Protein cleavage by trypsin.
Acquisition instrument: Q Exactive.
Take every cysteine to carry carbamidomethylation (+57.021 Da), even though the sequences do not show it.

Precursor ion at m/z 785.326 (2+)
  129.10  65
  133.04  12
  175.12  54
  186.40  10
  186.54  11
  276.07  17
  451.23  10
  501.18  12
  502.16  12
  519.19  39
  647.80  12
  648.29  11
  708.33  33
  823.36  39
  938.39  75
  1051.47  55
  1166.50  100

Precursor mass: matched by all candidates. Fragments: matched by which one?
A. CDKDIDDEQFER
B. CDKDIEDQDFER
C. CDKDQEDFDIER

Result: A, CDKDIDDEQFER.

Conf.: 0.99
Fragment annotation:
175.12  y1
451.23  y3
708.33  y5
823.36  y6
938.39  y7
1051.47  y8
1166.50  y9
647.80  y10^2+
276.07  b2
519.19  b4
501.18  b4-H2O
502.16  b4-NH3
133.04  a1